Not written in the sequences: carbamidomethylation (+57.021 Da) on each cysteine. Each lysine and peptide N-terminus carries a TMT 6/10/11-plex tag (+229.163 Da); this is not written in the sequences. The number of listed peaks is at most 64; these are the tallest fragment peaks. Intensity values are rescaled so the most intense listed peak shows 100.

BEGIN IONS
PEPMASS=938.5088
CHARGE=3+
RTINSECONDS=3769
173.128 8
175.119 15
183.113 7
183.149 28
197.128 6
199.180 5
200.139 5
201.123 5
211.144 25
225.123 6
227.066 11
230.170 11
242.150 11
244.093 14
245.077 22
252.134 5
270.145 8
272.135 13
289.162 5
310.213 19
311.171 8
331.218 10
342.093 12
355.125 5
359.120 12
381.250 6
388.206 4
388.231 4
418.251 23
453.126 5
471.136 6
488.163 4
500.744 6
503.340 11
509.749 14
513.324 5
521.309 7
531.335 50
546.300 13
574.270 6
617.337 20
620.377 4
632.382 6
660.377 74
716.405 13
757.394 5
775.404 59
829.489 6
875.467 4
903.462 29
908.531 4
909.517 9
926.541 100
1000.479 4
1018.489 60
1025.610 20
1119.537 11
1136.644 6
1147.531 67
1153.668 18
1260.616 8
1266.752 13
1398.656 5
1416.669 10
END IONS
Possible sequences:
#1 TSIEDQDELSSLLQVPLVAGTVNR, almost certain
Molecular formula: C118[13C]4H206N31[15N]O43
Calculated mass: 2812.5021 Da
Matched intensity: 89%
Bonds covered: 20 of 23
Protein match: Eukaryotic translation initiation factor 6 (Eif6, Q3KRD8)
Species: Rattus norvegicus
Neutral mass: 2812.505 Da
Order not fixed by the main ion series: S10-L12, G20-T21
Marked peaks:
- internal SI-CO, 173.128
- y1, 175.119
- internal SI-H2O, 183.113
- internal PL-CO, 183.149
- internal VP, 197.128
- internal SI, 201.123
- internal PL, 211.144
- internal ED-H2O, 227.066
- cleaved tag, 230.170
- internal LQ, 242.150
- internal DQ, 244.093
- internal ED, 245.077
- y2-NH3, 272.135
- y2, 289.162
- internal VPL, 310.213
- b1, 331.218
- internal DQD, 359.120
- internal PLVA, 381.250
- y3, 388.231
- b2, 418.251
- internal EDQD, 488.163
- a3, 503.340
- b3-H2O, 513.324
- b3, 531.335
- y5, 546.300
- y6, 617.337
- a4, 632.382
- b4, 660.377
- y7, 716.405
- b5-H2O, 757.394
- b5, 775.404
- y8, 829.489
- a6, 875.467
- b6, 903.462
- y9-H2O, 908.531
- y9-NH3, 909.517
- y9, 926.541
- b7-H2O, 1000.479
- b7, 1018.489
- y10, 1025.610
- a8, 1119.537
- y11-NH3, 1136.644
- b8, 1147.531
- y11, 1153.668
- b9, 1260.616
- y12, 1266.752
- b11-H2O, 1416.669

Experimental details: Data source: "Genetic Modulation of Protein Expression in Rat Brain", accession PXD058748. Sample origin: Rattus norvegicus. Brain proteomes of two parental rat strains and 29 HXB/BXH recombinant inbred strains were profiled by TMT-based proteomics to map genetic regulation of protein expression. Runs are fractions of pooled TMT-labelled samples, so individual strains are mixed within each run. Conditions of this sample: material: whole brain. The peptides result from digestion with trypsin. Instrument: Orbitrap Fusion (fragmentation by HCD).